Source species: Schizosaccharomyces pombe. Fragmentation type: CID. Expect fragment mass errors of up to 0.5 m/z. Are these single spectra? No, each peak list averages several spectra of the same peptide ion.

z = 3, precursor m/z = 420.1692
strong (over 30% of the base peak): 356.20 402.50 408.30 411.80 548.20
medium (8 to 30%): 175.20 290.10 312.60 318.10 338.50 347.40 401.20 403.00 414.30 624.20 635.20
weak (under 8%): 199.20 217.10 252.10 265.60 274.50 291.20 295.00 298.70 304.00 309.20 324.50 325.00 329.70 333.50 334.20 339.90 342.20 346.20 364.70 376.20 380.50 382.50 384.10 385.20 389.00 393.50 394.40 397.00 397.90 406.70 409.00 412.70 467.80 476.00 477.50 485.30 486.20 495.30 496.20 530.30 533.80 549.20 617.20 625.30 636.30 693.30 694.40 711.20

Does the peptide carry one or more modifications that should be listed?
No, none.

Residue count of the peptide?
It contains 10 residues.

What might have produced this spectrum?
NHENESEEDR (confident)

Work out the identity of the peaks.
y1 175.20; y2 290.10; y4 548.20; y5 635.20; y5++ 318.10; b2 252.10; b5 624.20; b5++ 312.60; b6 711.20; b6++ 356.20; b8++ 485.30; y3-H2O 401.20; y5-H2O 617.20; b7-H2O++ 411.80; precursor-H2O+++ 414.30; y4 isotope 549.20; b5 isotope 625.30; y5 isotope 636.30

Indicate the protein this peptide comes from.
Sterol 24-C-methyltransferase erg6 (erg6, O14321), residues 55 to 64.

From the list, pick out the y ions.
y1, y2, y4 and y5.